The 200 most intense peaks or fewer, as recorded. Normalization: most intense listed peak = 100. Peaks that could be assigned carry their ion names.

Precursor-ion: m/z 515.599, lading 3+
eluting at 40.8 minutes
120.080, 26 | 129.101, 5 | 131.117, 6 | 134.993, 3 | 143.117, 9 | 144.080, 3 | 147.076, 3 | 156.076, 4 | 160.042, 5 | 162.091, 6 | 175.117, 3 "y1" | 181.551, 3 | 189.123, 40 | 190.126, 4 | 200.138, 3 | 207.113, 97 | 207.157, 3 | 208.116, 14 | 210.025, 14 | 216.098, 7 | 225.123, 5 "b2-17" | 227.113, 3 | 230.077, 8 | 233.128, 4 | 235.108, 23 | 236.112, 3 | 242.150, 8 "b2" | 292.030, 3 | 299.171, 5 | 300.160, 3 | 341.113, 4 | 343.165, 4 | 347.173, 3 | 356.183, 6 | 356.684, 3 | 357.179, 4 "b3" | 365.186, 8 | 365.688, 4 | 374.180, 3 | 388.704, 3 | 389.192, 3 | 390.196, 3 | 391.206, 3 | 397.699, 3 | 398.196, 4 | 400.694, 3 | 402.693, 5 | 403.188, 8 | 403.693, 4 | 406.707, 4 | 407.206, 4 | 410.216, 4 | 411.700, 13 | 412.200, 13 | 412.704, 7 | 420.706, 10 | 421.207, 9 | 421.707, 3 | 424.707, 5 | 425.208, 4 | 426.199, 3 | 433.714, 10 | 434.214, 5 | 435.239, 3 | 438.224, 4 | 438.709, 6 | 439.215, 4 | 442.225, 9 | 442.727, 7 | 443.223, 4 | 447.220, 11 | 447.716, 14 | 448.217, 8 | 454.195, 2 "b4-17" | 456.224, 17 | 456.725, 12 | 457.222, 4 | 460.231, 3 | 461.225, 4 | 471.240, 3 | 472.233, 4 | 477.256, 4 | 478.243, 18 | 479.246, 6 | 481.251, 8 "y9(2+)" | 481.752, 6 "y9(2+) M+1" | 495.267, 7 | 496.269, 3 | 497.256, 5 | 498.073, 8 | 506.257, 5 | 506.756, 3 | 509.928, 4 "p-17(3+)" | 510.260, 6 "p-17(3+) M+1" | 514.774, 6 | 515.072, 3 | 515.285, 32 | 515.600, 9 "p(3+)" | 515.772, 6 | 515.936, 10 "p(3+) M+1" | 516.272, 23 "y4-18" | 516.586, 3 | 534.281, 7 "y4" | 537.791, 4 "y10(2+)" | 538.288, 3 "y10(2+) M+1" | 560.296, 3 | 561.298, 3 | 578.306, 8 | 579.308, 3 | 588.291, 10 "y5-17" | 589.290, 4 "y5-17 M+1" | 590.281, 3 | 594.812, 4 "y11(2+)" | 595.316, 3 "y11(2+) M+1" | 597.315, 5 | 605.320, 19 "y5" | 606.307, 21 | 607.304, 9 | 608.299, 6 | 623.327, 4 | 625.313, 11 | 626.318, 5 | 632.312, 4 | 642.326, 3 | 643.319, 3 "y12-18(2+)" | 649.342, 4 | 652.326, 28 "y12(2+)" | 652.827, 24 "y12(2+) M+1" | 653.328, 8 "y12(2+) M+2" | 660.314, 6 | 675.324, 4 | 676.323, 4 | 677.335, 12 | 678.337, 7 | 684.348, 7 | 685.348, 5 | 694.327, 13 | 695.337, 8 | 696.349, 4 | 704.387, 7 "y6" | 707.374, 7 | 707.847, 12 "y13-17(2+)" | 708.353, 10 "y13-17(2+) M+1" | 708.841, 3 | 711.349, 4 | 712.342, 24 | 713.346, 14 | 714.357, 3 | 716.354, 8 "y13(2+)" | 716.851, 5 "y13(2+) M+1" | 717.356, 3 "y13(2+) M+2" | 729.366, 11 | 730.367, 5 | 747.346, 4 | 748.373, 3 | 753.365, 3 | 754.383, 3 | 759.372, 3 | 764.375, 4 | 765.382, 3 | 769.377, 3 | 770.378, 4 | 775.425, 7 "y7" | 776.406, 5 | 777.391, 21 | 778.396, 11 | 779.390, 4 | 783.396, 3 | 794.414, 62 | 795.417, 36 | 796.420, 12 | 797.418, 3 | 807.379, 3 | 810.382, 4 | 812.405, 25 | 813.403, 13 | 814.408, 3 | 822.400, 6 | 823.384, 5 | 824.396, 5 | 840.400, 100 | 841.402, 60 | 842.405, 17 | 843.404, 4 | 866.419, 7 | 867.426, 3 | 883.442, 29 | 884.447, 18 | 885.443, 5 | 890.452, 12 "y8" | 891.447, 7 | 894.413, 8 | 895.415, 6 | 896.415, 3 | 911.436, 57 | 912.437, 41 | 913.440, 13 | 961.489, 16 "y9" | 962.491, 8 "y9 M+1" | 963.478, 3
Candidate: LQDNIADAVAC[Carbamidomethyl]AKR (confidence 0.99)
Modified residues: carbamidomethylation on C11
Elemental formula: C63H109N21O22S
Intensity explained: 16%
Bonds covered: 11 of 13
From protein: Lysozyme C (LYZ, P61626)
Residues: 103-116
Measured neutral mass: 1543.775 Da
Order not fixed by the main ion series: C11-K13
Probable second peptide in the scan: SFSRFSQAV, 2+, precursor 514.76. Ions: y2 189.123, b2 235.108, b4 478.243, b5 625.313, b6 712.342, y7 794.414, b7 840.400, b8 911.436

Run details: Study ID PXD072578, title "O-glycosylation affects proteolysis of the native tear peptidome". The sample was prepared from Homo sapiens. Sample details: material: tear fluid; extract: endogenous peptides (10 kDa filtrate). No protease was used to prepare these peptides. Spectra from Orbitrap Eclipse, fragmentation method HCD.